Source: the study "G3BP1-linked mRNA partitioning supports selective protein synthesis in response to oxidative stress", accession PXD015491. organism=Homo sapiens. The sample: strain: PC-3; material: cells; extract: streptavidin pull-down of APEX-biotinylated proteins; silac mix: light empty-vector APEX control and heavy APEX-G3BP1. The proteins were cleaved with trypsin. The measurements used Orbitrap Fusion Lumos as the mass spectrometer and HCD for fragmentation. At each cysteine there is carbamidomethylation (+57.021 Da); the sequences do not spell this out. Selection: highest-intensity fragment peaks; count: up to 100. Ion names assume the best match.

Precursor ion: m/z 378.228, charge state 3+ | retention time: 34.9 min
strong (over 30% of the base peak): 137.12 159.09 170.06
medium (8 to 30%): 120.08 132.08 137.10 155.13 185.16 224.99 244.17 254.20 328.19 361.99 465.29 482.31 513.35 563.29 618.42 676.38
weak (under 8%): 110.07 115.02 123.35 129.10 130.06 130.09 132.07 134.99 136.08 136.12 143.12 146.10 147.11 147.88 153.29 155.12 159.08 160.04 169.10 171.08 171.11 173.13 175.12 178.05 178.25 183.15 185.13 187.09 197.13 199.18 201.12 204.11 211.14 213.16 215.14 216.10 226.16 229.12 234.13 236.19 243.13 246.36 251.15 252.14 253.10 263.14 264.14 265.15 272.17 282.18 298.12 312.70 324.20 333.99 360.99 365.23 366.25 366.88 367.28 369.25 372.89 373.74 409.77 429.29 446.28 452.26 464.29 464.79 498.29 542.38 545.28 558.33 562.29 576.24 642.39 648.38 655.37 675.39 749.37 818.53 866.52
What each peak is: 155.13 = y1 +K(+8); 254.20 = y2 +V; 367.28 = y3 +L; 482.31 = y4 +D; 618.42 = y5 +K(+8); 366.25 = y6^2+ +L; 818.53 = y7 +S; 409.77 = y7^2+; 137.12 = y1-H2O; 236.19 = y2-H2O; 464.29 = y4-H2O; 465.29 = y4-NH3; 464.79 = y8-H2O^2+; 298.12 = b2-NH3; 749.37 = b6-NH3; 365.23 = int. LK(+8)D; 159.09 = immonium W
Proposed peptide: WQSLK(+8)DLVK(+8), probability 0.99
Chemical formula: C40[13C]12H85N9[15N]4O14
Share of listed intensity explained: 27%
Bonds covered: 7 of 8
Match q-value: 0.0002
Stretches of unproven order: W1-Q2